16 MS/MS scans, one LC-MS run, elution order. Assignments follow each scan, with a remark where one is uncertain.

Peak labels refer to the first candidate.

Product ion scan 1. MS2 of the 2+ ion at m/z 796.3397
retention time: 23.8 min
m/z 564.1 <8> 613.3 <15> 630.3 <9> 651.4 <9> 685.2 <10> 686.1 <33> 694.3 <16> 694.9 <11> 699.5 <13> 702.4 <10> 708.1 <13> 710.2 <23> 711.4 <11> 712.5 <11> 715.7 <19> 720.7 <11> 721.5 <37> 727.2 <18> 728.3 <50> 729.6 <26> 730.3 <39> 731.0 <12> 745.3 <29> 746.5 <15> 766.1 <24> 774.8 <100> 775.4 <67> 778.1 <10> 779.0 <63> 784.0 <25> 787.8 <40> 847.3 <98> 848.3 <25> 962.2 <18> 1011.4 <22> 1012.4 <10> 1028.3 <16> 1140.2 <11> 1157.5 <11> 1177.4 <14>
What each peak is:
564.1	y5
613.3	b5-NH3
630.3	b5
727.2	b6-H2O
728.3	b6-NH3
745.3	b6
746.5	b6 iso1
847.3	y8
848.3	y8 iso1
962.2	y9
1011.4	b9-NH3
1012.4	b9-NH3 iso1
1028.3	b9
1157.5	b10
1177.4	y11
Assignment: [Carbamyl]-NKESKDPADETEAD (prob. 80%)

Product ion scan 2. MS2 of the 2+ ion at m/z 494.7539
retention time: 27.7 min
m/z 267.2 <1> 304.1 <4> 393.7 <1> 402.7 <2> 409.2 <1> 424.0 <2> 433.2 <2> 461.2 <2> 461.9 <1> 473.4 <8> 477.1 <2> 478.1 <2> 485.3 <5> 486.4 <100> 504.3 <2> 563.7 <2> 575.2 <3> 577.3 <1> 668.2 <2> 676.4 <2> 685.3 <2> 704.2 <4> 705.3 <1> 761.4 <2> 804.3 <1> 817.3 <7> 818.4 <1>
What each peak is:
304.1	y2
485.3	b4
575.2	y5
704.2	y6
705.3	y6 iso1
817.3	y7
818.4	y7 iso1
Assignment: [Carbamyl]-KLEAAEER (prob. 90%)
Mods: carbamylation on the N-terminus; Error: -5.3 ppm; Backbone bonds with an ion: 5 of 7; Order not shown by the fragments: A5-E6, E7-R8

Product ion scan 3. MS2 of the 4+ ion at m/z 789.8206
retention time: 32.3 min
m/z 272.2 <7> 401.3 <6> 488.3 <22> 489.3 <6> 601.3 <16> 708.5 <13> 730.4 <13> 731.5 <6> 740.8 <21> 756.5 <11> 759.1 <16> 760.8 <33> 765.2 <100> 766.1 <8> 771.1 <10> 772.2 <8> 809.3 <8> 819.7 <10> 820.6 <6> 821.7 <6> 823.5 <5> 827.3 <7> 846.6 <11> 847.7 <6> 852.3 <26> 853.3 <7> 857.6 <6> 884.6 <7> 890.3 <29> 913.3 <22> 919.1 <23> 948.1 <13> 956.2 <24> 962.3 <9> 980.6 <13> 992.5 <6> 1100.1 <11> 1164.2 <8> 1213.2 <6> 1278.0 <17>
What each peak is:
272.2	y2
401.3	y3
488.3	y4
489.3	y4 iso1
601.3	y5
708.5	y12 2+
730.4	y6
731.5	y6 iso1
759.1	y13 2+
765.2	p-H3PO4 4+
771.1	b13-H3PO4 2+
809.3	b20 3+
823.5	y14 2+
857.6	b22-H3PO4 3+
890.3	b22 3+
919.1	b23 3+
980.6	y24 3+
992.5	b16 2+
1100.1	b18 2+
1164.2	b19 2+
1278.0	b21 2+
Assignment: TDDS[Phospho]QEKTDDS[Phospho]QETQDSQKVELSEPR with an M+1 precursor (prob. 40%) or T[Phospho]DDSQEKTDDS[Phospho]QETQDSQKVELSEPR with an M+1 precursor (prob. 15%) or TDDS[Phospho]QEKT[Phospho]DDSQETQDSQKVELSEPR with an M+1 precursor (prob. 15%) or T[Phospho]DDS[Phospho]QEKTDDSQETQDSQKVELSEPR with an M+1 precursor (prob. 10%)
The doubt is over which residue is modified.

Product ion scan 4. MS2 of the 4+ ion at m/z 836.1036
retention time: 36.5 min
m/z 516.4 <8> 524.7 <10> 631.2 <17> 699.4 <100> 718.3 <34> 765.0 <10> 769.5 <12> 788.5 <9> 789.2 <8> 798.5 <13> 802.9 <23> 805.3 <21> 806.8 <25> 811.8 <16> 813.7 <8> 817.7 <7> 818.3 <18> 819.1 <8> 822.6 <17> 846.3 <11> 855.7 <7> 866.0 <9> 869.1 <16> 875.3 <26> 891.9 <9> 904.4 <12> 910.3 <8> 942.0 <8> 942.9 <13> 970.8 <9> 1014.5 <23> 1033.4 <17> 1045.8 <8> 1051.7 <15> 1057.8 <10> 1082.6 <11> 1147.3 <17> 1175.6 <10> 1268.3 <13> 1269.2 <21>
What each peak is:
631.2	y6
718.3	y7
802.9	y16-H2O 2+ or b22 3+
805.3	y8
813.7	b23-H3PO4 3+
846.3	b23 3+
875.3	b24 3+ or b16-H3PO4 2+
1033.4	b19-H3PO4 2+ or b29 3+
1045.8	y19 2+
1082.6	b19 2+
1147.3	b20 2+
1175.6	b21 2+
1268.3	b23 2+
Assignment: GLNEEVVTGS[Phospho]GKNS[Phospho]WKSETEGGESSDSQGPK with an M+1 precursor (prob. 15%) or GLNEEVVTGS[Phospho]GKNSWKS[Phospho]ETEGGESSDSQGPK with an M+1 precursor (prob. 15%) or GLNEEVVTGSGKNS[Phospho]WKS[Phospho]ETEGGESSDSQGPK with an M+1 precursor (prob. 10%) or GLNEEVVT[Phospho]GSGKNS[Phospho]WKSETEGGESSDSQGPK with an M+1 precursor (prob. 10%)
The doubt is over which residue is modified.

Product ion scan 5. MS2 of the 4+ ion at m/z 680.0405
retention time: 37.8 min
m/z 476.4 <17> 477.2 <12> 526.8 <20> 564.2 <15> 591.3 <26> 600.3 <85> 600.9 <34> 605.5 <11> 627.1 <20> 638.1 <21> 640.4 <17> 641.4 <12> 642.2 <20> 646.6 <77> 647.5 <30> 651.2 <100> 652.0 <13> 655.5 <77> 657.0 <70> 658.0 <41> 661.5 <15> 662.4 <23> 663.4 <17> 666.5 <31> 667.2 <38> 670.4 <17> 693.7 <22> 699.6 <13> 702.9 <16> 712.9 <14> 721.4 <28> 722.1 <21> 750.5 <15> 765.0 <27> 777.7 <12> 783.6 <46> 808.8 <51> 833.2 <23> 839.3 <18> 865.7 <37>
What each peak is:
476.4	y8 2+
638.1	b11 2+
655.5	p-H3PO4 4+
657.0	y11 2+
702.9	b12 2+
721.4	y12 2+
765.0	y13 2+
783.6	y6 or y20 3+
808.8	y14 2+
865.7	y15 2+
Assignment: NSS[Phospho]PRS[Phospho]PTNSSEIFTPAHEENVR with an M+1 precursor (prob. 50%) or NS[Phospho]SPRS[Phospho]PTNSSEIFTPAHEENVR with an M+1 precursor (prob. 15%) or NS[Phospho]S[Phospho]PRSPTNSSEIFTPAHEENVR with an M+1 precursor (prob. 10%)
The doubt is over which residue is modified.

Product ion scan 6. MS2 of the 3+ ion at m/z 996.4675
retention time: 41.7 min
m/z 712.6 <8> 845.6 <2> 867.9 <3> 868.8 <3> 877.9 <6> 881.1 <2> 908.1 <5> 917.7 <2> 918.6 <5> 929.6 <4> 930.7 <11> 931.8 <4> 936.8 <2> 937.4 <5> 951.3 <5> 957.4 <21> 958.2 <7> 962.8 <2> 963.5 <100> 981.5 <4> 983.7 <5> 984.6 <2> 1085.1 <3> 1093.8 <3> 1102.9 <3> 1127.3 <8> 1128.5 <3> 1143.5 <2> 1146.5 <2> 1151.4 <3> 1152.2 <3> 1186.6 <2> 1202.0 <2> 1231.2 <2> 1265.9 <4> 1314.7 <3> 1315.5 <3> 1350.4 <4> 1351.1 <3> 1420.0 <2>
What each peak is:
845.6	b17-H3PO4 2+
881.1	b18-H3PO4 2+
963.5	p-H3PO4 3+
981.5	y18-H3PO4 2+
1085.1	b22-H3PO4 2+
1093.8	y20-H3PO4 2+
1151.4	b12
Assignment: TGQAGSLSGS[Phospho]PKPFS[Phospho]PQAPTPIMTKPDK with an M+2 precursor (prob. 40%) or TGQAGS[Phospho]LSGSPKPFS[Phospho]PQAPTPIMTKPDK with an M+2 precursor (prob. 20%) or TGQAGSLS[Phospho]GSPKPFS[Phospho]PQAPTPIMTKPDK with an M+2 precursor (prob. 10%) or TGQAGS[Phospho]LSGS[Phospho]PKPFSPQAPTPIMTKPDK with an M+2 precursor (prob. 5%)
The doubt is over which residue is modified.

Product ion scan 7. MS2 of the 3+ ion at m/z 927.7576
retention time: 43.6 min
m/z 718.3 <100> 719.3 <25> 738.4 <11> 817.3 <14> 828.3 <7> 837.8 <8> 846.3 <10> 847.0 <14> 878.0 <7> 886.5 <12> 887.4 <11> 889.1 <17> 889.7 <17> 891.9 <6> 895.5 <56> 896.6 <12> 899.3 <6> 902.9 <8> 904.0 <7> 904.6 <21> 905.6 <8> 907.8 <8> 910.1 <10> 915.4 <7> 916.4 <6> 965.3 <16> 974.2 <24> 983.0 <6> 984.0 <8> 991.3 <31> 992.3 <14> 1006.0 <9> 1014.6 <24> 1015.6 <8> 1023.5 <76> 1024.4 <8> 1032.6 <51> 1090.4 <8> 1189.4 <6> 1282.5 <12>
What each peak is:
718.3	y7
719.3	y7 iso1
738.4	b14 2+
817.3	y8
846.3	b16 2+
889.1	y18 2+
895.5	p-H3PO4 3+
904.6	y9
905.6	y9 iso1
983.0	b19 2+
984.0	b20-H3PO4 2+
991.3	y10
992.3	y10 iso1
1023.5	b20-H2O 2+
1032.6	b20 2+
1090.4	y11
1282.5	b25 2+
Assignment: PKPGSNC[Carbamidomethyl]S[Phospho]PAQSALSEVSSVPTNGMAK (prob. 45%) or PKPGSNC[Carbamidomethyl]SPAQS[Phospho]ALSEVSSVPTNGMAK (prob. 20%) or PKPGS[Phospho]NC[Carbamidomethyl]SPAQSALSEVSSVPTNGMAK (prob. 10%) or PKPGSNC[Carbamidomethyl]SPAQSALS[Phospho]EVSSVPTNGMAK (prob. 10%)
The doubt is over which residue is modified.

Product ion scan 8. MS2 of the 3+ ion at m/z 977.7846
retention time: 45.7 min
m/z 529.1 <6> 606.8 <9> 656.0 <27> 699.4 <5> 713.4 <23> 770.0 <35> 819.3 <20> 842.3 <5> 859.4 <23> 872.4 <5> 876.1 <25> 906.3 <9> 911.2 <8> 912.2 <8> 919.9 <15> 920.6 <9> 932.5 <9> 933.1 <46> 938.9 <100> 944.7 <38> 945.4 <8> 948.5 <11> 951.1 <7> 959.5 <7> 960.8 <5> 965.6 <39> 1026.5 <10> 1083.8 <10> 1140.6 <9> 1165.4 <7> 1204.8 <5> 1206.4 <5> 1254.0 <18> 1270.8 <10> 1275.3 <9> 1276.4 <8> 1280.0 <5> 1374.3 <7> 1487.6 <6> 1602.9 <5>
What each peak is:
529.1	y9 2+
606.8	y11-H3PO4 2+
656.0	y11 2+
713.4	y12 2+
770.0	y13 2+
819.3	y14 2+
859.4	y23-H3PO4 3+
876.1	y15 2+
919.9	y17-H3PO4 2+
944.7	p-H3PO4 3+
959.5	y8
1026.5	y18 2+
1083.8	y19 2+
1140.6	y20 2+
1254.0	y22 2+
1270.8	b22-H2O 2+
1280.0	b22 2+
1487.6	b13-H2O
1602.9	b14-H2O
Assignment: EKS[Phospho]PEIDDSVIVIDSS[Phospho]PTSIREPEK with an M+1 precursor (prob. 70%) or EKS[Phospho]PEIDDSVIVIDS[Phospho]SPTSIREPEK with an M+1 precursor (prob. 20%) or EKS[Phospho]PEIDDSVIVIDSSPTS[Phospho]IREPEK with an M+1 precursor (prob. 5%)
The doubt is over which residue is modified.

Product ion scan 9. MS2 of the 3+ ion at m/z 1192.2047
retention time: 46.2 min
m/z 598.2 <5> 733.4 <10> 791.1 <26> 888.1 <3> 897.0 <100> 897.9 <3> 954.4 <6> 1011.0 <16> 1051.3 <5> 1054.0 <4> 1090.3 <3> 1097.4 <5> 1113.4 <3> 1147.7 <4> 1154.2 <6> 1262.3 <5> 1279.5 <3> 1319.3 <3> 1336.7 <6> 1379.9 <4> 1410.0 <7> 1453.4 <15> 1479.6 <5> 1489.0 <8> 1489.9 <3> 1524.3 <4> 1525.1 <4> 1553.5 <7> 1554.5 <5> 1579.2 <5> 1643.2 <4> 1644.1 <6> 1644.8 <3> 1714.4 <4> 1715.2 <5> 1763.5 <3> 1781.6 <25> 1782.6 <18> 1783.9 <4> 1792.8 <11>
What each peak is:
598.2	y17 3+
733.4	y14 2+
791.1	y15 2+
897.0	y17 2+
954.4	y18 2+
1011.0	y19 2+
1051.3	y11
1262.3	b24 2+
1453.4	y28 2+
1524.3	y30 2+
1792.8	y17
Assignment: [Carbamyl]-AGVEQAASFGGHLNGDLDPDDREEGTSSTAEEAAK (prob. 80%)

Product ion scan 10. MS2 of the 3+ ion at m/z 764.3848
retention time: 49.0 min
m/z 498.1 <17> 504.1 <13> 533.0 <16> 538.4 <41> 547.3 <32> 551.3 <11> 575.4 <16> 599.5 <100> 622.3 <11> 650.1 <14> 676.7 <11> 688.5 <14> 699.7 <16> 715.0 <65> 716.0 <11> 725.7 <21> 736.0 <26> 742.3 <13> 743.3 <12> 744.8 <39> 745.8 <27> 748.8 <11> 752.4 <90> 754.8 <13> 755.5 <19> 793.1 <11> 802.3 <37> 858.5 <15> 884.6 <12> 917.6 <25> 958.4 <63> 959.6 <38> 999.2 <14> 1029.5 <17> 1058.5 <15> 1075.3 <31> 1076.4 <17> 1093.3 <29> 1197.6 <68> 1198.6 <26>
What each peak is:
498.1	b10-H3PO4 2+
504.1	y4
538.4	b10-H2O 2+
547.3	b10 2+
575.4	y5
599.5	y11 2+
622.3	b12-H2O 2+
650.1	y12 2+
688.5	b13 2+
736.0	b14-H2O 2+
742.3	y14 2+
744.8	b14 2+
802.3	y7
858.5	b16 2+
1029.5	y9
1058.5	b20 2+
1093.3	b10
1197.6	y11
1198.6	y11 iso1
Assignment: TRT[Phospho]PASINATPANINLADLTR with an M+1 precursor (prob. 50%) or TRTPAS[Phospho]INATPANINLADLTR with an M+1 precursor (prob. 20%) or T[Phospho]RTPASINATPANINLADLTR with an M+1 precursor (prob. 10%)
The doubt is over which residue is modified.

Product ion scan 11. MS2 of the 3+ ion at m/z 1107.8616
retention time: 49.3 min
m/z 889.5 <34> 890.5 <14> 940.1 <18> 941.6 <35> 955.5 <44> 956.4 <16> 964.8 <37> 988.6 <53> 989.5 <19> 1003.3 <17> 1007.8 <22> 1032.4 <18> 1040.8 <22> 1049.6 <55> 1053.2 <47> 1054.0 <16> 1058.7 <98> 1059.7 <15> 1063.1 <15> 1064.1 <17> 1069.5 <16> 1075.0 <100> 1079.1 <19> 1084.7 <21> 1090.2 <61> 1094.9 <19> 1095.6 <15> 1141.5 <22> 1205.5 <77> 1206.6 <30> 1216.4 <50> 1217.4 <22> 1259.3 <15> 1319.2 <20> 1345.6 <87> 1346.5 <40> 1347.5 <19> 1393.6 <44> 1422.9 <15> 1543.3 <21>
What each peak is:
889.5	y17 2+ or b8
940.1	y18 2+
941.6	y9
964.8	b19 2+
988.6	y19 2+
1003.3	b9
1007.8	b20 2+
1032.4	a10
1053.2	y20 2+
1058.7	b21 2+
1075.0	p-H3PO4 3+
1141.5	b23-H3PO4 2+
1205.5	y11
1206.6	y11 iso1
1216.4	b12 or y24 2+
1345.6	b13
1346.5	b13 iso1
1393.6	y13
Assignment: RDTSSNDINGGVEPTPSTVSTPS[Phospho]PSADLLGLR with an M+1 precursor (prob. 80%) or RDTSSNDINGGVEPTPSTVST[Phospho]PSPSADLLGLR with an M+1 precursor (prob. 5%)
The doubt is over which residue is modified.

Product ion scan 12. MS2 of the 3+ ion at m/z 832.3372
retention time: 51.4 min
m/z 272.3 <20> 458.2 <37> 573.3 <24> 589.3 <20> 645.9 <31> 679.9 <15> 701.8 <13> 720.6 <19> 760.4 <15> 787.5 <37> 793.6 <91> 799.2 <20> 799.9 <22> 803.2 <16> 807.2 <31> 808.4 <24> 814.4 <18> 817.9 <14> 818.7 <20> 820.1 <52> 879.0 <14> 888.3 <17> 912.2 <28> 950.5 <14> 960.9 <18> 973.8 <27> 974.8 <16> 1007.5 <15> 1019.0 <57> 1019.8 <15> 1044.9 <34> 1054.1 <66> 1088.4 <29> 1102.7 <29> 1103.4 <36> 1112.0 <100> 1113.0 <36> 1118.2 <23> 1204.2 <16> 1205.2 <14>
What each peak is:
272.3	y2
458.2	y3
573.3	y4
589.3	y10-H3PO4 2+
645.9	b13 2+
720.6	y5 or b14-H2O 2+
879.0	b17-H2O 2+
888.3	b17 2+
950.5	y7
1019.0	b19 2+
1112.0	b20 2+
Assignment: FFHVSGGVDGDTAS[Phospho]SDDFDWPR with an M+1 precursor (prob. 45%) or FFHVSGGVDGDTASS[Phospho]DDFDWPR with an M+1 precursor (prob. 40%)
The doubt is over which residue is modified.

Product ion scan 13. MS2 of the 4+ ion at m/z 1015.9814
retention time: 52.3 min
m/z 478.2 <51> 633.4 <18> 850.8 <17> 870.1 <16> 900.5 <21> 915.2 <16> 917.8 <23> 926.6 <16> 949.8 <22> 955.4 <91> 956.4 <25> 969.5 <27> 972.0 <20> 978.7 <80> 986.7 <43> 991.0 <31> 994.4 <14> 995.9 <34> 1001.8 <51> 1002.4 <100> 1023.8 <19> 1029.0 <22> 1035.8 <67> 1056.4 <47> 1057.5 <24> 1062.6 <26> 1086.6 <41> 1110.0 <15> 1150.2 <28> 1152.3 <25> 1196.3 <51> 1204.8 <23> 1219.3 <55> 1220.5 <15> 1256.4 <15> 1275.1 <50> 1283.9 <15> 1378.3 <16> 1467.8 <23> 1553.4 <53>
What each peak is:
478.2	y9 2+
926.6	b25 3+
955.4	y9
956.4	y9 iso1
972.0	y19-NH3 2+ or y19-H2O 2+
978.7	b27 3+
986.7	b18 2+
991.0	p-H3PO4 4+
994.4	b9-NH3
1002.4	b28 3+ or b19-H3PO4 2+
1035.8	b29 3+ or b30-H3PO4 3+
1056.4	y10
1057.5	y10 iso1
1152.3	y22-H2O 2+
1204.8	y23 2+
1283.9	y25 2+ or y13
1553.4	b29 2+
Assignment: AVTSAEERS[Phospho]PSWISASMTEPLEHAEGVATPPVGEVTEK with an M+1 precursor (prob. 30%) or AVTSAEERSPSWISASMTEPLEHAEGVAT[Phospho]PPVGEVTEK with an M+1 precursor (prob. 15%) or AVTSAEERSPS[Phospho]WISASMTEPLEHAEGVATPPVGEVTEK with an M+1 precursor (prob. 10%) or AVTSAEERSPSWIS[Phospho]ASMTEPLEHAEGVATPPVGEVTEK with an M+1 precursor (prob. 10%)
The doubt is over which residue is modified.

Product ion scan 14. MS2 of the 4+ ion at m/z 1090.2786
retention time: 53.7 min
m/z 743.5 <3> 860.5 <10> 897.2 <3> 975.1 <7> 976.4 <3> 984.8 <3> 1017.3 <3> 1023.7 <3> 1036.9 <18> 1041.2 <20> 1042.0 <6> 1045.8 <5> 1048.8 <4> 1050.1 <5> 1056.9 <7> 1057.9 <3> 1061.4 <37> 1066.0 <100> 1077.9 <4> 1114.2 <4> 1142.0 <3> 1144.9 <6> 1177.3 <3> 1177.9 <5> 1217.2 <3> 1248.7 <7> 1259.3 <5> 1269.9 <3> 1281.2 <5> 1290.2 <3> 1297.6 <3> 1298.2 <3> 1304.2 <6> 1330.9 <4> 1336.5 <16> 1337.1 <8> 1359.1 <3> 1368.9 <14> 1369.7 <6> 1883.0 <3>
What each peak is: none
Assignment: unidentified

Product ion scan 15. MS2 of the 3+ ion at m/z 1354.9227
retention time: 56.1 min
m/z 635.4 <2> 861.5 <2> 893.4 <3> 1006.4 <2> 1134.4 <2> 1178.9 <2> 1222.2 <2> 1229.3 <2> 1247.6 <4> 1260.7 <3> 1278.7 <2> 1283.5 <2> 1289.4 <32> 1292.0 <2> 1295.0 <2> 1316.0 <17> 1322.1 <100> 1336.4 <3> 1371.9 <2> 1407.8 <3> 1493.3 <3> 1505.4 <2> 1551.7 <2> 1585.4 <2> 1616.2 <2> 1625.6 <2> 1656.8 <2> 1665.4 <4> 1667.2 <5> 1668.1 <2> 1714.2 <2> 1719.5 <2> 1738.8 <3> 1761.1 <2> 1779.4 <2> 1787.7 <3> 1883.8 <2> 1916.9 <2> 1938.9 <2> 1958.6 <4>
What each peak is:
893.4	y7
1006.4	y8
1134.4	y9
1247.6	y10
1278.7	b21 2+
1283.5	y20-H2O 2+
1295.0	b22-H3PO4 2+
1322.1	p-H3PO4 3+
1407.8	b23 2+
1585.4	b26 2+
1665.4	b28-H3PO4 2+
1714.2	b28 2+
1738.8	b29-H3PO4 2+
1958.6	b32 2+
Assignment: NASTSFQELEDKKELS[Phospho]EES[Phospho]EDEELQLEEFPMLK with an M+1 precursor (prob. 40%) or NAS[Phospho]TSFQELEDKKELSEES[Phospho]EDEELQLEEFPMLK with an M+1 precursor (prob. 15%) or NASTS[Phospho]FQELEDKKELSEES[Phospho]EDEELQLEEFPMLK with an M+1 precursor (prob. 10%) or NAS[Phospho]TSFQELEDKKELS[Phospho]EESEDEELQLEEFPMLK with an M+1 precursor (prob. 5%)
The doubt is over which residue is modified.

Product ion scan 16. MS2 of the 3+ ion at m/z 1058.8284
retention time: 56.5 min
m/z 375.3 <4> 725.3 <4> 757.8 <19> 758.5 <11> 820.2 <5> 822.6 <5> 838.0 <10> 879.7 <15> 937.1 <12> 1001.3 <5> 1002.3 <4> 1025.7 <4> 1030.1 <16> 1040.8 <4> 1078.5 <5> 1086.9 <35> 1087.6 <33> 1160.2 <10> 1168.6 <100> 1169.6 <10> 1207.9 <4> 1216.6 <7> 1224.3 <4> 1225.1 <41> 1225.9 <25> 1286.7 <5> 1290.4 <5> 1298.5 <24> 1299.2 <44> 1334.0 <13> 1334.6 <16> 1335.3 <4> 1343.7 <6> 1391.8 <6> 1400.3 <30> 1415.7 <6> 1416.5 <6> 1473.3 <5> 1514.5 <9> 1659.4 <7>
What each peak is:
757.8	y13 2+
820.2	b7-H2O
822.6	y14 2+
838.0	b7
879.7	y15 2+
937.1	y16 2+
1001.3	b8
1030.1	y17 2+
1086.9	y18 2+
1160.2	y10
1168.6	y19 2+
1225.1	y20 2+
1286.7	b21 2+
1298.5	y21 2+
1334.0	y22 2+
1343.7	b22 2+
1400.3	b23 2+
1415.7	y23 2+
1416.5	b11
1473.3	y24 2+
1514.5	y13
1659.4	b13
Assignment: LDDYAFLYNWDNEPKEDTTLQNLPMK with an M+1 precursor (prob. 98%)
Mods: none; Backbone bonds with an ion: 16 of 25; Order not shown by the fragments: L1-D2, P14-E16, D17-Q21, P24-K26

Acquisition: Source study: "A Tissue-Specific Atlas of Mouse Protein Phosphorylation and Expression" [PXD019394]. Organism: Mus musculus. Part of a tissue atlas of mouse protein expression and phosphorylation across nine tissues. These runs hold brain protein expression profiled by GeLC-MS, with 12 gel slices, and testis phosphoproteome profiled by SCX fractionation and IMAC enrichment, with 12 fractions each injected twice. Conditions of this sample: run type: fraction series; material: testis; extract: phosphopeptides, SCX-IMAC enrichment; fraction: 8. Protease used: trypsin. Run on LTQ Orbitrap, fragmented with CID. Expect fragment mass errors of up to 0.5 m/z.